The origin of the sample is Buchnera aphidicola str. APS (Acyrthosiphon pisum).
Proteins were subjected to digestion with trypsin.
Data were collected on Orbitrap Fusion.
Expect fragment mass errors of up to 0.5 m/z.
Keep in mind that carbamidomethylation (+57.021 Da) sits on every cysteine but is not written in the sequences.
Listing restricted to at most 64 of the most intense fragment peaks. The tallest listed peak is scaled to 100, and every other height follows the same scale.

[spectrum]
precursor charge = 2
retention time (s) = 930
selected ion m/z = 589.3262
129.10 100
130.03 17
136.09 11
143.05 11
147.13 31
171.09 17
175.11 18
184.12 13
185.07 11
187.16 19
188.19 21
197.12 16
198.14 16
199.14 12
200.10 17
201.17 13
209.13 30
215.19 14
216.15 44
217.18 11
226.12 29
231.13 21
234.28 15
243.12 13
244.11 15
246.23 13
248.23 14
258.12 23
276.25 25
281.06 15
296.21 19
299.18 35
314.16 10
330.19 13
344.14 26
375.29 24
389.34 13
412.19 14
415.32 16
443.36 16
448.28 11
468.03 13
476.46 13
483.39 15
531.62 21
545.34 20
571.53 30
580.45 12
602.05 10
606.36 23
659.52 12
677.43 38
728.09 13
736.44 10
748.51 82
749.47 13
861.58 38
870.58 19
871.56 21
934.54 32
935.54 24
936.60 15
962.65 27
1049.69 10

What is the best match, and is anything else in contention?
1) NTTIAAGTTVTK (confidence 99%)

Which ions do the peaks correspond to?
- 147.13: y1+
- 248.23: y2+
- 448.28: y4+
- 606.36: y6+
- 677.43: y7+
- 748.51: y8+
- 861.58: y9+
- 962.65: y10+
- 216.15: b2+
- 129.10: y1-H2O+
- 231.13: y2-NH3+
- 198.14: b2-H2O+
- 299.18: b3-H2O+
- 412.19: b4-H2O+
- 483.39: b5-H2O+
- 188.19: a2+
- 580.45: precursor-H2O++
- 749.47: y8+ isotope

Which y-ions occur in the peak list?
y1, y2, y4, y6, y7, y8, y9 and y10.

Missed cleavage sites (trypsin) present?
No.